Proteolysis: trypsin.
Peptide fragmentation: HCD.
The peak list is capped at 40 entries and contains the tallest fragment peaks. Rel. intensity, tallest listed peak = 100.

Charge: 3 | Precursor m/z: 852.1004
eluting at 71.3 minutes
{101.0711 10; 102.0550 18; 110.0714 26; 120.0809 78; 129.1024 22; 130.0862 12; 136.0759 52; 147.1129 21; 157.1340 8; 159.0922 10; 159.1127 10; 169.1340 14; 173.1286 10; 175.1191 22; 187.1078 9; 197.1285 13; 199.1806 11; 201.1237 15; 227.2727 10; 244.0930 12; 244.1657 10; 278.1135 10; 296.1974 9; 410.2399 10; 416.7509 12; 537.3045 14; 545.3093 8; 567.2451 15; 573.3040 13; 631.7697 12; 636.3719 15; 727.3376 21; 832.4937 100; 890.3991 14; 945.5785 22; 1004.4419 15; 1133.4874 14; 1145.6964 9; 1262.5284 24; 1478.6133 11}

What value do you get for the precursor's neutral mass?
By the relation M = (m/z − 1.00728) × 3, M is 2553.279 Da.

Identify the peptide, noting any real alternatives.
GRPTEGEYNEEFSLLPVVNYLK (99%)

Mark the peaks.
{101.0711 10 ?; 102.0550 18 imm. E; 110.0714 26 ?; 120.0809 78 imm. F; 129.1024 22 y1-H2O; 130.0862 12 y1-NH3; 136.0759 52 imm. Y; 147.1129 21 y1; 157.1340 8 ?; 159.0922 10 ?; 159.1127 10 ?; 169.1340 14 PV-CO internal; 173.1286 10 SL-CO internal; 175.1191 22 ?; 187.1078 9 ?; 197.1285 13 PV internal; 199.1806 11 ?; 201.1237 15 SL internal; 227.2727 10 ?; 244.0930 12 NE internal; 244.1657 10 ?; 278.1135 10 YN internal; 296.1974 9 PVV internal; 410.2399 10 PVVN internal; 416.7509 12 y7(2+); 537.3045 14 y4; 545.3093 8 ?; 567.2451 15 b10(2+); 573.3040 13 PVVNY internal; 631.7697 12 b11(2+); 636.3719 15 y5; 727.3376 21 b7; 832.4937 100 y7; 890.3991 14 b8; 945.5785 22 y8; 1004.4419 15 b9; 1133.4874 14 b10; 1145.6964 9 y10; 1262.5284 24 b11; 1478.6133 11 b13-H2O}

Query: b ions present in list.
b7, b8, b9, b10 and b11.

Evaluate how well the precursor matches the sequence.
The error is +1.7 ppm, given a calculated m/z of 852.0990.

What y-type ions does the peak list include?
y1, y4, y5, y7, y8 and y10.